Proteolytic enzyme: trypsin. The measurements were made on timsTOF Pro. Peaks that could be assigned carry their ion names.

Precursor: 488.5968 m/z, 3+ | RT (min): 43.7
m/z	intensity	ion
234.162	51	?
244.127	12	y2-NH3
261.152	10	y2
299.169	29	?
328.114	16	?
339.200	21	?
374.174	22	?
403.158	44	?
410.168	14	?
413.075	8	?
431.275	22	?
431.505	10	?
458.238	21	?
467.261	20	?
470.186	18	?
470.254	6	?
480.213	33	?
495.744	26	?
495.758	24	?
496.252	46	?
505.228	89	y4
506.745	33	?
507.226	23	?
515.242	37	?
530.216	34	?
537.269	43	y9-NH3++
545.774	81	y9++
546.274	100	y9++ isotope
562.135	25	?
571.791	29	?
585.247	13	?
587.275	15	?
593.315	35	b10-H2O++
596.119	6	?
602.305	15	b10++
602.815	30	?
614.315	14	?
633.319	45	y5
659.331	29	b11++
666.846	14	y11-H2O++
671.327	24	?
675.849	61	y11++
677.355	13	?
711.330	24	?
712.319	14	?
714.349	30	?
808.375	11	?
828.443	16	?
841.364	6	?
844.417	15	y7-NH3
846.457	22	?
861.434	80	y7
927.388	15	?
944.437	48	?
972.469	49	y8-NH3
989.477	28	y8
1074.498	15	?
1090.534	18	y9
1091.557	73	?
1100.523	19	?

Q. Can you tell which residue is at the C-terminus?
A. K, that is, lysine.

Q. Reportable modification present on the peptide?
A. No, none to report.

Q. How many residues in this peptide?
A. 12 amino acid residues.

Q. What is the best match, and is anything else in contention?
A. {"LFITQDIKEDNK": "99%"}

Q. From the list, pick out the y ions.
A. y2, y4, y5, y7, y8, y9 and y11.

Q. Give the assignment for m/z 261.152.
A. mz=261.152; ion=y2; description=the last 2 residues (NK), charge 1+

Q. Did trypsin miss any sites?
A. No cut occurred after K8, so the count is 1.

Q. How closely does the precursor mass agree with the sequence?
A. Calc. m/z 488.5962, error +1.2 ppm.